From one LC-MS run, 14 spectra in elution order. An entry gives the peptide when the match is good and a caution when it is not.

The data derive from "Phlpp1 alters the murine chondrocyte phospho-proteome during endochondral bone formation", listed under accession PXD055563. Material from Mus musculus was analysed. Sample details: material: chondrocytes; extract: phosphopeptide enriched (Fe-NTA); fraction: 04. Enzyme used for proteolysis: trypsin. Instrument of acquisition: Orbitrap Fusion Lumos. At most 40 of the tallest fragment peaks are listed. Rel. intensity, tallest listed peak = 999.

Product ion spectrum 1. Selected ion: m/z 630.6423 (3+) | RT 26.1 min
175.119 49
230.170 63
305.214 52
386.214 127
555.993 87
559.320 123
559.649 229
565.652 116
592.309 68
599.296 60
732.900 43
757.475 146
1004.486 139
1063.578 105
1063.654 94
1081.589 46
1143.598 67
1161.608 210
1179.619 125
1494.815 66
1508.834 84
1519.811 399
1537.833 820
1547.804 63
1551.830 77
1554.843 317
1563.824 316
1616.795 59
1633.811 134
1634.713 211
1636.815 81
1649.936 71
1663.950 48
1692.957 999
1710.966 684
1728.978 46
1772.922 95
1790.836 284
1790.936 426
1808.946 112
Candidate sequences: {"[TMTpro]-RRGTGGSES[Phospho]S[Phospho]K[TMTpro]": "15%", "[TMTpro]-RRGTGGS[Phospho]ESS[Phospho]K[TMTpro]": "10%", "[TMTpro]-RRGT[Phospho]GGS[Phospho]ESSK[TMTpro]": "10%", "[TMTpro]-RRGTGGS[Phospho]ES[Phospho]SK[TMTpro]": "10%"}
Fragment matches under the best match: 305.214 (cleaved tag) | 757.475 (b4-H2O)

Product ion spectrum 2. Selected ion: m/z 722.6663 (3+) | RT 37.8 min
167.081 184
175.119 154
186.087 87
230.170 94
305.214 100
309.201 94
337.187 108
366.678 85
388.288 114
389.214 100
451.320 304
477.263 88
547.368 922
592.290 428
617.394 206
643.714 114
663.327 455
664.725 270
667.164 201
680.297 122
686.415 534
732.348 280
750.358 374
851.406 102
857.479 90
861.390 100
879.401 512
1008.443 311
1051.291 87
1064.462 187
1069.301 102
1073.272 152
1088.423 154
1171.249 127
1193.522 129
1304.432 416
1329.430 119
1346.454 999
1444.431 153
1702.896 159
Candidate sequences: {"[TMTpro]-GDDASEEGQNGSS[Phospho]PK[TMTpro]": "98%"}
PTMs: a TMTpro tag on the N-terminus, phosphorylation on S13 and a TMTpro tag on K15
Monoisotopic mass: 2164.9771 Da
Intensity explained: 37%
Fragment matches: 305.214 (cleaved tag) | 309.201 (y3-H3PO4^2) | 451.320 (y1) | 477.263 (b2) | 592.290 (b3) | 617.394 (y3-H3PO4) | 663.327 (b4) | 732.348 (b5-H2O) | 750.358 (b5) | 851.406 (a6) | 861.390 (b6-H2O) | 879.401 (b6) | 1008.443 (b7) | 1193.522 (b9)

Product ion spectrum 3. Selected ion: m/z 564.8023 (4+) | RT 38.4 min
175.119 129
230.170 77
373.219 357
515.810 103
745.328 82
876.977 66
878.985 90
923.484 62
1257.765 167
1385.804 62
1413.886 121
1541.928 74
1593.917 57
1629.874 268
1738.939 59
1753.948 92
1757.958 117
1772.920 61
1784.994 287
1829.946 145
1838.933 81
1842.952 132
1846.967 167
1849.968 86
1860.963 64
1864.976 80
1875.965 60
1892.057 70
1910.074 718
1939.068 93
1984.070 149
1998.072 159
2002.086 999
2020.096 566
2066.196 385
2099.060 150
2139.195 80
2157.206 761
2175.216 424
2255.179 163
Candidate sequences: {"[TMTpro]-K[TMTpro]EK[TMTpro]DEC[Carbamidomethyl]T[Phospho]PTR": "90%"}
PTMs: a TMTpro tag on the N-terminus, a TMTpro tag on K1, a TMTpro tag on K3, carbamidomethylation on C6 and phosphorylation on T7
Monoisotopic mass: 2255.1803 Da
Intensity explained: 11%
Fragment matches: 175.119 (y1) | 373.219 (y3) | 745.328 (y6-H3PO4) | 1413.886 (b4) | 1984.070 (b9-H3PO4)

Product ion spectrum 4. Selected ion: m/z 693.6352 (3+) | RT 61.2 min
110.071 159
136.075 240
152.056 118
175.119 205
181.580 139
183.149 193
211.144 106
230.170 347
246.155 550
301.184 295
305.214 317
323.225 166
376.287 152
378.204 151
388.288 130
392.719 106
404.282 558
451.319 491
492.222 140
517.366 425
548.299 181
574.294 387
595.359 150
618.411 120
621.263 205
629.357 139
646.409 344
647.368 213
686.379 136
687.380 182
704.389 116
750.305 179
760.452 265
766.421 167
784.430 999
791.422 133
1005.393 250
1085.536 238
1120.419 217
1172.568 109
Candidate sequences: {"[TMTpro]-VIENTDGS[Phospho]EEEMDAR": "95%"}
PTMs: a TMTpro tag on the N-terminus and phosphorylation on S8
Monoisotopic mass: 2077.8836 Da
Intensity explained: 40%
Fragment matches: 175.119 (y1) | 246.155 (y2) | 305.214 (cleaved tag) | 376.287 (a1) | 404.282 (b1) | 492.222 (y4) | 517.366 (b2) | 618.411 (a3) | 621.263 (y5) | 646.409 (b3) | 750.305 (y6) | 760.452 (b4) | 1005.393 (y9-H3PO4) | 1120.419 (y10-H3PO4)

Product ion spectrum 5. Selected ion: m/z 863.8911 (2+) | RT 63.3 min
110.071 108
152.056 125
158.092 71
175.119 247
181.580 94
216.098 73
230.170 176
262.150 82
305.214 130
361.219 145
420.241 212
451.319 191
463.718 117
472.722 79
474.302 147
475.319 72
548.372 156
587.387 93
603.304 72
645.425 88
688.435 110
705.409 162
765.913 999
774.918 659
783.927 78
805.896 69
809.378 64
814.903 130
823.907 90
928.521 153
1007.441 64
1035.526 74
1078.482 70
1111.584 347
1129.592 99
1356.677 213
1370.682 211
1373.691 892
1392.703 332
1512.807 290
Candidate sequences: {"[TMTpro]-DGGS[Phospho]GNS[Phospho]TIIVSR": "95%"}
PTMs: a TMTpro tag on the N-terminus, phosphorylation on S4 and phosphorylation on S7
Monoisotopic mass: 1725.7661 Da
Intensity explained: 21%
Fragment matches: 158.092 (y1-NH3) | 175.119 (y1) | 262.150 (y2) | 305.214 (cleaved tag) | 361.219 (y3) | 420.241 (b1) | 474.302 (y4) | 587.387 (y5) | 603.304 (b4-H3PO4) | 688.435 (y6) | 814.903 (precursor-H3PO4^2) | 928.521 (y9-H3PO4)

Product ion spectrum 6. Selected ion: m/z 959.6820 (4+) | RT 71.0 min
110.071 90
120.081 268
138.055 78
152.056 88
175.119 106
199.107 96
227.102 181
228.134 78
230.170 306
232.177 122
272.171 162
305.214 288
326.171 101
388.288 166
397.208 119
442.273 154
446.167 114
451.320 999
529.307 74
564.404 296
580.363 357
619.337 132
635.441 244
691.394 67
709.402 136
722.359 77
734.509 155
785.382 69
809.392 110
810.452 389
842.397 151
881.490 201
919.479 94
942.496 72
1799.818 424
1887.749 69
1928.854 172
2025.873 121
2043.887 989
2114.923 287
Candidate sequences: {"[TMTpro]-HSLEGNPRDEEDDEDAFS[Phospho]DNINAATEEK[TMTpro]": "90%"}
PTMs: a TMTpro tag on the N-terminus, phosphorylation on S18 and a TMTpro tag on K28
Monoisotopic mass: 3834.6991 Da
Intensity explained: 41%
Fragment matches: 110.071 (imm H) | 120.081 (imm F) | 305.214 (cleaved tag) | 442.273 (b1) | 451.320 (y1) | 529.307 (b2) | 580.363 (y2) | 691.394 (y3-H2O) | 709.402 (y3) | 810.452 (y4) | 842.397 (b12^2) | 881.490 (y5) | 942.496 (b6) | 2025.873 (b15-NH3)

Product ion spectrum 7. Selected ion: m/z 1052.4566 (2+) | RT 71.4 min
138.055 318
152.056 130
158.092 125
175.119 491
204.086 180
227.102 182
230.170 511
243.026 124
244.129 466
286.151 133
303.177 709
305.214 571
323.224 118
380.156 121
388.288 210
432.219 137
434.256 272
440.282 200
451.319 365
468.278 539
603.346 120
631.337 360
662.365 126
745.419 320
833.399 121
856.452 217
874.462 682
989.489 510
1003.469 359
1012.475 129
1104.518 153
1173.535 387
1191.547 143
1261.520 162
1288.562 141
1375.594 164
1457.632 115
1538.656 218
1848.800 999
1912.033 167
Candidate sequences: {"[TMTpro]-YYSDS[Phospho]DDELTVEQR": "99%"}
PTMs: a TMTpro tag on the N-terminus and phosphorylation on S5
Monoisotopic mass: 2102.9006 Da
Intensity explained: 59%
Fragment matches: 158.092 (y1-NH3) | 175.119 (y1) | 286.151 (y2-NH3) | 303.177 (y2) | 305.214 (cleaved tag) | 432.219 (y3) | 440.282 (a1) | 468.278 (b1) | 603.346 (a2) | 631.337 (b2) | 745.419 (y6) | 833.399 (b4) | 856.452 (y7-H2O) | 874.462 (y7) | 989.489 (y8) | 1003.469 (precursor-H3PO4^2) | 1104.518 (y9) | 1173.535 (y10-H3PO4) | 1261.520 (b8-H3PO4) | 1288.562 (y11-H3PO4) | 1375.594 (y12-H3PO4) | 1538.656 (y13-H3PO4)

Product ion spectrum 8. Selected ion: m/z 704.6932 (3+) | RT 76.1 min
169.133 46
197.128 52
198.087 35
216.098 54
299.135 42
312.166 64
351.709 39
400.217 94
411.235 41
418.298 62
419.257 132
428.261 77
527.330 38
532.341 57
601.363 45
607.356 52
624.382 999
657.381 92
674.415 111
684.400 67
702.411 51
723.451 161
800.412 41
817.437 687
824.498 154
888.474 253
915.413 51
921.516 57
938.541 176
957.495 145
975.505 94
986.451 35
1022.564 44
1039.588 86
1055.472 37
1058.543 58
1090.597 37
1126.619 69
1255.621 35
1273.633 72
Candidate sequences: {"[TMTpro]-NLS[Phospho]TDASTNTVPVVGPR": "85%", "[TMTpro]-NLST[Phospho]DASTNTVPVVGPR": "10%"}
PTMs: a TMTpro tag on the N-terminus and phosphorylation on S3
Monoisotopic mass: 2111.0585 Da
Intensity explained: 80%
Fragment matches under the best match: 169.133 (internal VP-CO) | 197.128 (internal VP) | 198.087 (internal TN-H2O) | 216.098 (internal TN) | 312.166 (y3-NH3) | 411.235 (y4-NH3) | 419.257 (b1) | 428.261 (y4) | 527.330 (y5) | 532.341 (b2) | 601.363 (b3-H3PO4) | 607.356 (y6-NH3) | 624.382 (y6) | 702.411 (b4-H3PO4) | 723.451 (y7) | 817.437 (b5-H3PO4) | 824.498 (y8) | 888.474 (b6-H3PO4) | 915.413 (b5) | 921.516 (y9-NH3) | 938.541 (y9) | 975.505 (b7-H3PO4) | 986.451 (b6) | 1022.564 (y10-NH3) | 1039.588 (y10) | 1055.472 (b7-H2O) | 1126.619 (y11)

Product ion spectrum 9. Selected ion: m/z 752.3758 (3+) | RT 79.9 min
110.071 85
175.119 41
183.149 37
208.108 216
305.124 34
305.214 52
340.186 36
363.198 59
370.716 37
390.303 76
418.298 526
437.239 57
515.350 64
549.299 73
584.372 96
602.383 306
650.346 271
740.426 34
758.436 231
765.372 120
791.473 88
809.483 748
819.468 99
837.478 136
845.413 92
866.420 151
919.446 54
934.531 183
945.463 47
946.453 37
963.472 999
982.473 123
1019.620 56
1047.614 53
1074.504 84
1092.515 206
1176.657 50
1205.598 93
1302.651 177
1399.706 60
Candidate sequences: {"[TMTpro]-LPSSS[Phospho]PPLEPTDTSVTSR": "75%", "[TMTpro]-LPSS[Phospho]SPPLEPTDTSVTSR": "25%"}
Fragment matches under the best match: 175.119 (y1) | 305.214 (cleaved tag) | 340.186 (internal PLE) | 363.198 (y3) | 390.303 (a1) | 418.298 (b1) | 437.239 (internal PPLE) | 515.350 (b2) | 549.299 (y5) | 584.372 (b3-H2O) | 602.383 (b3) | 650.346 (y6) | 758.436 (b5-H3PO4) | 765.372 (y7) | 866.420 (y8) | 945.463 (y9-H2O) | 946.453 (y9-NH3) | 963.472 (y9) | 1074.504 (y10-H2O) | 1092.515 (y10) | 1205.598 (y11) | 1302.651 (y12) | 1399.706 (y13)

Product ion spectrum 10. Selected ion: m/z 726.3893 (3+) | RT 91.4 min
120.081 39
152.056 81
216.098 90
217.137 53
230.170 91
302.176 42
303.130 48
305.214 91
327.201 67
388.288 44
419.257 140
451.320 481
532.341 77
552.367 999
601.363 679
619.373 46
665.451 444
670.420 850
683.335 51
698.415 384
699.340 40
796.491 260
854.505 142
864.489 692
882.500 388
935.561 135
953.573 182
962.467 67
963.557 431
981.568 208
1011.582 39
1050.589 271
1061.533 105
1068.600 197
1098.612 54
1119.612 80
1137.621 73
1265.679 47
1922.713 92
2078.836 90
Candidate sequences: {"[TMTpro]-NLS[Phospho]PPSVSSQMITK[TMTpro]": "99%"}
PTMs: a TMTpro tag on the N-terminus, phosphorylation on S3 and a TMTpro tag on K14
Monoisotopic mass: 2176.1460 Da
Intensity explained: 57%
Fragment matches: 216.098 (internal SQ) | 303.130 (internal SSQ) | 305.214 (cleaved tag) | 419.257 (b1) | 451.320 (y1) | 532.341 (b2) | 552.367 (y2) | 601.363 (b3-H3PO4) | 665.451 (y3) | 698.415 (b4-H3PO4) | 699.340 (b3) | 796.491 (y4) | 882.500 (b6-H3PO4) | 962.467 (b6-H2O) | 981.568 (b7-H3PO4) | 1011.582 (y6) | 1061.533 (b7-H2O) | 1068.600 (b8-H3PO4) | 1098.612 (y7)

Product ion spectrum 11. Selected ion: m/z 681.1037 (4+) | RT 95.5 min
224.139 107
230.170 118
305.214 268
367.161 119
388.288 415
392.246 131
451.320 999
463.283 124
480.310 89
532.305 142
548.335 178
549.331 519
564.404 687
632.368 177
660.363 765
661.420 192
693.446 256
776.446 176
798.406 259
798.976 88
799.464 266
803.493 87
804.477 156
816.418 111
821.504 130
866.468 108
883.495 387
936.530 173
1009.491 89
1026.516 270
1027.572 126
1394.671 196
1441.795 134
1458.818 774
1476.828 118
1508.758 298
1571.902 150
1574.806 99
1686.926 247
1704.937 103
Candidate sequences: {"[TMTpro]-SAS[Phospho]QSS[Phospho]LDK[TMTpro]LDQELK[TMTpro]": "55%", "[TMTpro]-SAS[Phospho]QS[Phospho]SLDK[TMTpro]LDQELK[TMTpro]": "40%", "[TMTpro]-SASQS[Phospho]S[Phospho]LDK[TMTpro]LDQELK[TMTpro]": "5%"}
Fragment matches under the best match: 305.214 (cleaved tag) | 392.246 (b1) | 451.320 (y1) | 463.283 (b2) | 532.305 (b3-H3PO4) | 564.404 (y2) | 660.363 (b4-H3PO4) | 661.420 (internal LDK[TMTpro]) | 693.446 (y3) | 776.446 (internal DK[TMTpro]LD) | 798.976 (y8^2) | 803.493 (y4-H2O) | 804.477 (y4-NH3) | 821.504 (y4) | 936.530 (y5) | 1574.806 (b9-H3PO4)

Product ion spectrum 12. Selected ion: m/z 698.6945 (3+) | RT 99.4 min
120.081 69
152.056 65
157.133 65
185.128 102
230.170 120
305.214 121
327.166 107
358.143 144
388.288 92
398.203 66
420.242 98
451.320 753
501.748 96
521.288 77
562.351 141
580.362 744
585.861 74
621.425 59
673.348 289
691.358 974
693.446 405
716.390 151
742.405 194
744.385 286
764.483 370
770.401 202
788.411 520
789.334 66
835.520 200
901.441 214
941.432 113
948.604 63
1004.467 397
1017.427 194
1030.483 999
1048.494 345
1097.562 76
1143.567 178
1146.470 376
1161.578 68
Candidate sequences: {"[TMTpro]-DTTS[Phospho]PMELAALEK[TMTpro]": "75%", "[TMTpro]-DTT[Phospho]SPMELAALEK[TMTpro]": "25%"}
Fragment matches under the best match: 157.133 (internal LA-CO) | 185.128 (internal LA) | 305.214 (cleaved tag) | 358.143 (internal PME) | 420.242 (b1) | 451.320 (y1) | 521.288 (b2) | 562.351 (y2-H2O) | 580.362 (y2) | 691.358 (b4-H3PO4) | 693.446 (y3) | 764.483 (y4) | 788.411 (b5-H3PO4) | 789.334 (b4) | 835.520 (y5) | 948.604 (y6) | 1017.427 (b6) | 1048.494 (b7-H3PO4) | 1146.470 (b7) | 1161.578 (b8-H3PO4)

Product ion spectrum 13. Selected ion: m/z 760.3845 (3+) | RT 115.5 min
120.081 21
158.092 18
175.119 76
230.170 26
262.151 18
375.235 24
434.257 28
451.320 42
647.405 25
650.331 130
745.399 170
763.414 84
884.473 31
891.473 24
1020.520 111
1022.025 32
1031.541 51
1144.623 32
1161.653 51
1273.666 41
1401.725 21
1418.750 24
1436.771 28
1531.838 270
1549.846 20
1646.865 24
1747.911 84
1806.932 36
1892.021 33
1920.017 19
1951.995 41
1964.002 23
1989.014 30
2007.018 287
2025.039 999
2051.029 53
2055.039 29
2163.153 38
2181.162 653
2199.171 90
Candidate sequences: {"[TMTpro]-ETDLQELFRPFGS[Phospho]ISR": "99%"}
PTMs: a TMTpro tag on the N-terminus and phosphorylation on S13
Monoisotopic mass: 2278.1320 Da
Intensity explained: 32%
Fragment matches: 120.081 (imm F) | 158.092 (y1-NH3) | 175.119 (y1) | 262.151 (y2) | 375.235 (y3) | 434.257 (b1) | 650.331 (b3) | 745.399 (b4-H2O) | 763.414 (b4) | 891.473 (b5) | 1020.520 (b6) | 1161.653 (y10-H3PO4) | 1418.750 (b9-H2O) | 1436.771 (b9) | 1531.838 (y13-H3PO4) | 1646.865 (y14-H3PO4) | 1747.911 (y15-H3PO4) | 1806.932 (b13-H3PO4) | 1920.017 (b14-H3PO4)

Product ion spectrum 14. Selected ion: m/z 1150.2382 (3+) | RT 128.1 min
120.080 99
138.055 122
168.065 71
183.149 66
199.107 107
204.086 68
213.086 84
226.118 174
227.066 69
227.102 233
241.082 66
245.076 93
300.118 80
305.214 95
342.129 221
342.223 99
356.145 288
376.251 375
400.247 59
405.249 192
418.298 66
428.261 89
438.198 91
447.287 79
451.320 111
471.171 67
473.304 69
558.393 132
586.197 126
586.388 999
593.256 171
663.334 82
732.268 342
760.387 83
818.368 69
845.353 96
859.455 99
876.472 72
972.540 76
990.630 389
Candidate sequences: {"[TMTpro]-APLPPPLPEEVIPQPDSS[Phospho]LEILPEDEDGA": "30%", "[TMTpro]-APLPPPLPEEVIPQPDS[Phospho]SLEILPEDEDGA": "30%"}
Fragment matches under the best match: 199.107 (internal PE-CO) | 213.086 (internal PD) | 226.118 (internal PQ) | 227.066 (internal ED-H2O) | 227.102 (internal PE) | 245.076 (internal ED) | 300.118 (internal PDS) | 305.214 (cleaved tag) | 342.129 (internal PED) | 356.145 (internal PEE) | 376.251 (b1) | 405.249 (internal PLPP) | 438.198 (internal PQPD) | 471.171 (internal PEDE) | 473.304 (b2) | 558.393 (a3) | 586.197 (internal PEDED) | 586.388 (b3) | 663.334 (internal PPLPEE) | 732.268 (y7) | 845.353 (y8) | 990.630 (b7)